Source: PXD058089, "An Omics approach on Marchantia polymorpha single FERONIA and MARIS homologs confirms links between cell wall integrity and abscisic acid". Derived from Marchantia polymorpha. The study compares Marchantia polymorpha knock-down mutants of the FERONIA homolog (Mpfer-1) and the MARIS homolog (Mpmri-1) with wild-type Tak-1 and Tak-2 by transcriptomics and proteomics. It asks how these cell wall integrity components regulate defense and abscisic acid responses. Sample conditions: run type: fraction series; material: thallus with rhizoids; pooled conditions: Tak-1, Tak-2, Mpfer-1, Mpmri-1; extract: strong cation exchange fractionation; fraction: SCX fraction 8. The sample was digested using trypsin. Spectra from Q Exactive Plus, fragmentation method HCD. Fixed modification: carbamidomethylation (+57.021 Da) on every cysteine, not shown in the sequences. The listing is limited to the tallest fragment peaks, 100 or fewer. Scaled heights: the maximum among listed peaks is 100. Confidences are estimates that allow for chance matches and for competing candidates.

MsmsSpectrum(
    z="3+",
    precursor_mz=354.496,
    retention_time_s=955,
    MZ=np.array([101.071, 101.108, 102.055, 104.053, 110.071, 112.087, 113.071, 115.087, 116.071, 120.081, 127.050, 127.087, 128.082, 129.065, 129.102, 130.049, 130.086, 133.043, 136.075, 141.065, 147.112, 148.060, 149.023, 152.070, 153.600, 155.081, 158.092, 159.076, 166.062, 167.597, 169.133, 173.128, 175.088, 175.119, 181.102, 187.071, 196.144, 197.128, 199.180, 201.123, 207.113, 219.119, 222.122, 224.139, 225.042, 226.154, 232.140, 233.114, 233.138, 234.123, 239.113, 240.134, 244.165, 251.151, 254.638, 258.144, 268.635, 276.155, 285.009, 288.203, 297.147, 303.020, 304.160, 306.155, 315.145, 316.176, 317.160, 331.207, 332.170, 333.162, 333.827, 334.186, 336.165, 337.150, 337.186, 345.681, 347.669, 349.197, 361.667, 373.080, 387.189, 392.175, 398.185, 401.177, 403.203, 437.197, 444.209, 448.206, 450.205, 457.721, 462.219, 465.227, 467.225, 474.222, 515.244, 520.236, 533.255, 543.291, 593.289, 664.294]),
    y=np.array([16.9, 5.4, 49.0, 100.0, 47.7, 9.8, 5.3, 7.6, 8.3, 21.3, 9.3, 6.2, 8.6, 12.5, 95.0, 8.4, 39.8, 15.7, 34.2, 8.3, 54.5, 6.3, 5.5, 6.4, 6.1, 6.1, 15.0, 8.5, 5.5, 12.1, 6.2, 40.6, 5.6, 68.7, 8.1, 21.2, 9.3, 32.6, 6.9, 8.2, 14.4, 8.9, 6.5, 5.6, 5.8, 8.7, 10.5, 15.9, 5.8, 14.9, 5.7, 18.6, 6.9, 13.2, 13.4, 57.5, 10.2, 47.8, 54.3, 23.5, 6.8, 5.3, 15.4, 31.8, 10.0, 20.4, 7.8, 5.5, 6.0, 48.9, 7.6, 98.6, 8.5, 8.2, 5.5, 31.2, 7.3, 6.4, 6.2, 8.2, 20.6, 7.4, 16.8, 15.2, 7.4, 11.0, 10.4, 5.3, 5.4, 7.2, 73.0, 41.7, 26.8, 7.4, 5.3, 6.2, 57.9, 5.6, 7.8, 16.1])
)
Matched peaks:
ion	m/z
y1 +K	147.11
y2 +E	276.16
y4 +GE	462.22
y5 +A	533.26
y6 +M	664.29
y7(2+) +H	401.18
y8(2+) +L	457.72
b3 +M[Oxidation]LH	398.19
y1-H2O	129.10
y1-NH3	130.09
y2-H2O	258.14
y3-H2O	387.19
y4-H2O	444.21
y5-H2O	515.24
y7-H2O(2+)	392.18
b2-CH4SO	197.13
b3-CH4SO	334.19
b4-CH4SO	465.23
b6-CH4SO	593.29
p-CH4SO(3+)	333.16
imm. K	101.11
imm. E	102.06
imm. M	104.05
imm. H	110.07
Match: M[Oxidation]LHMAGEEK
Conf.: 0.99
Elemental formula: C43H72N12O15S2
Calculated mass: 1060.4682 Da
Bonds covered: 7 of 8
From protein: UDP-glucose 4,6-dehydratase (AXG93_4666s1170, A0A176W4M3)
Residues: 344-352
Protein's organism: Marchantia polymorpha
Order not shown by the fragments: G6-E7